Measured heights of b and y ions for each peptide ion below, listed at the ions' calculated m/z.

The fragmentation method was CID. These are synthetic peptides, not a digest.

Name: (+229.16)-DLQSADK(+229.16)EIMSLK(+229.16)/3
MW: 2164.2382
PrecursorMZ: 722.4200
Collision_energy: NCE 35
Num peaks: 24
345.197 11 b1
376.276 29 y1
458.281 8 b2
475.283 3 y6^2
489.360 5 y2
576.392 11 y3
586.340 23 b3
608.851 68 b7^2
653.912 100 y7^2
673.372 43 b4
707.432 55 y4
711.426 7 y8^2
729.914 9 b9^2
744.409 3 b5
746.944 5 y9^2
790.460 23 y10^2
795.434 13 b10^2
820.516 15 y5
838.950 7 b11^2
854.489 21 y11^2
859.436 43 b6
895.492 23 b12^2
911.031 44 y12^2
949.559 45 y6

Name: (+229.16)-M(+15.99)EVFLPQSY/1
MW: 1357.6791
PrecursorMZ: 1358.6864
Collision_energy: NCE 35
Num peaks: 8
494.225 1 y4
506.248 4 b2
605.317 11 b3
752.385 33 b4
865.469 100 b5
962.522 1 b6
1090.580 9 b7
1177.612 9 b8

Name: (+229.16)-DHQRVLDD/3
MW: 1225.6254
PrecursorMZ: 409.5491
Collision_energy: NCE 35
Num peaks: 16
134.045 7 y1
241.632 10 b2^2
249.072 12 y2
305.661 6 b3^2
345.197 10 b1
362.156 3 y3
373.196 5 y6^2
383.712 15 b4^2
433.246 13 b5^2
441.725 7 y7^2
461.224 2 y4
482.256 12 b2
489.788 53 b6^2
547.301 100 b7^2
617.325 6 y5
745.384 6 y6

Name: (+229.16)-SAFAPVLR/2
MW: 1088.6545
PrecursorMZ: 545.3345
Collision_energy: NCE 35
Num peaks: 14
175.119 22 y1
288.203 3 y2
317.202 16 b1
387.271 2 y3
388.239 16 b2
484.324 17 y4
535.308 27 b3
555.361 12 y5
606.345 100 b4
702.430 26 y6
703.398 8 b5
773.467 37 y7
802.466 92 b6
915.550 48 b7